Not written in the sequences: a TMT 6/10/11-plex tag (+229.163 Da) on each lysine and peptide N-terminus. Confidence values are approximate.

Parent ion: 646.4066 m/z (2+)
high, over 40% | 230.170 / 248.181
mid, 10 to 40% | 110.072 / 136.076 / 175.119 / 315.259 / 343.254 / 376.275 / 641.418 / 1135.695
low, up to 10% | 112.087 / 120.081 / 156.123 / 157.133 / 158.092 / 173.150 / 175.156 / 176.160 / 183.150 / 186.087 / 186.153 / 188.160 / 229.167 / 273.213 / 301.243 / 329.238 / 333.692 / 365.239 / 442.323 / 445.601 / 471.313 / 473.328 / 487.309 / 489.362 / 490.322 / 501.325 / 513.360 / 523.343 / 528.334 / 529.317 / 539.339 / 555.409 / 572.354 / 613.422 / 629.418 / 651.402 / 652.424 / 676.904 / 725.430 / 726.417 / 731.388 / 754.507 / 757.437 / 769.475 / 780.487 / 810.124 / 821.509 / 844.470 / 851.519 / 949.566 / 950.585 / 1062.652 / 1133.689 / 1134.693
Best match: LQGIQFK (0.99)
Monoisotopic mass: 1290.8066 Da; Explained intensity: 44%
Annotated peaks:
120.08,F immonium
230.17,tag ion
315.26,a1
343.25,b1
376.28,y1
471.31,b2
523.34,y2
528.33,b3
613.42,a4
641.42,b4
651.40,y3
769.48,b5
821.51,y5
949.57,y6
Likely co-fragmented peptide: LVAQLYK (2+, m/z 646.92): b2 442.32, b3 513.36, y2 539.34, y3 652.42, b5 754.51, y4 780.49, y5 851.52, y6 950.59

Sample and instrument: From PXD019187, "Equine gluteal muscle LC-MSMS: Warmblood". Species: Equus caballus. Experimental condition: strain: Warmblood; material: gluteus medius muscle; mixed groups: myofibrillar myopathy and control horses in one TMT10 set; extract: RIPA buffer protein extract, tryptic peptides. The proteins were cleaved with trypsin. The spectra were recorded on Q Exactive HF.